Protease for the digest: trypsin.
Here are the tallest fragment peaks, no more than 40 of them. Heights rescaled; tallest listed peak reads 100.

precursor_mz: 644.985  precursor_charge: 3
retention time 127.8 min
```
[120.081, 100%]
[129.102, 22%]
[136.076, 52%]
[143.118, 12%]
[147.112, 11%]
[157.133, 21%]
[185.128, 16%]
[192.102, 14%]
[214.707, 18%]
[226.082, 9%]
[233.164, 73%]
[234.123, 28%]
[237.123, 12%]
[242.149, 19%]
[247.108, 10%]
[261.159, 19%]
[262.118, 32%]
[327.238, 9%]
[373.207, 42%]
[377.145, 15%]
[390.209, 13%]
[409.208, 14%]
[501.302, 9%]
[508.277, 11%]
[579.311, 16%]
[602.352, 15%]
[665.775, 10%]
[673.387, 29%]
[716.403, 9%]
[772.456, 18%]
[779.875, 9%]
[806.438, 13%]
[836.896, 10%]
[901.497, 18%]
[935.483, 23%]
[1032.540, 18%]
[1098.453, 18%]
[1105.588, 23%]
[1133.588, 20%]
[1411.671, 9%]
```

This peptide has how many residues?
Peptide length = 16 residues.

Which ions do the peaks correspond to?
ion	m/z
y1	147.112
y3	373.207
y4	501.302
y5	602.352
y6	673.387
y7	772.456
y8	901.497
y9	1032.540
y10	1133.588
y12	1411.671
y13^2	779.875
y14^2	836.896
b2	261.159
y1-H2O	129.102
y4-H2O^2	242.149
a2	233.164
int(FN-CO)	234.123
int(FN)	262.118
int(NFD)	377.145
F immonium	120.081
Y immonium	136.076

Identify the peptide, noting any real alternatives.
LFNFDYTMEVATKPEK
Probability correct: 0.99

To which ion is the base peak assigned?
The annotation at m/z 120.081 is F immonium, which stands for the immonium ion of phenylalanine.

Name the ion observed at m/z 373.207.
The identity of the m/z 373.207 peak is y3: the last 3 residues (PEK), charge 1+.